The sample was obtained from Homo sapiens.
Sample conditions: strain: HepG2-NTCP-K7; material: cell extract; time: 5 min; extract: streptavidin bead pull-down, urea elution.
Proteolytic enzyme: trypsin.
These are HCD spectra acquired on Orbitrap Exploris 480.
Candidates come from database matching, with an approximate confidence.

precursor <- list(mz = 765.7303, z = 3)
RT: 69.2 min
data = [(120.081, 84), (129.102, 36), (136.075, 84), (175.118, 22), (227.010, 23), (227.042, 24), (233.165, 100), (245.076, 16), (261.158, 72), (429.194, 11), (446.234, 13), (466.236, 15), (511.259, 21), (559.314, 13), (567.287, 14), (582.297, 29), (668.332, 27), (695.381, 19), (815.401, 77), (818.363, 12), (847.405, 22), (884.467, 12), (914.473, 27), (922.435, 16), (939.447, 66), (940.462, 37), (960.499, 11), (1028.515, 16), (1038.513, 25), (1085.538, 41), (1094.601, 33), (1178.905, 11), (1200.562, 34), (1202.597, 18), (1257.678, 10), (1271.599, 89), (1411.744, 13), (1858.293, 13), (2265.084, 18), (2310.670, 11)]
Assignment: (carb)-RDPVALEDVYPIHMILENK 0.35
What each peak is: [(261.158, "y2"), (884.467, "y7"), (1094.601, "y9"), (1257.678, "y10"), (511.259, "b4"), (582.297, "b5"), (695.381, "b6"), (939.447, "b8"), (1038.513, "b9"), (1411.744, "b12"), (129.102, "y1-H2O"), (922.435, "b8-NH3"), (429.194, "int(ALED)"), (136.075, "imm(Y)")]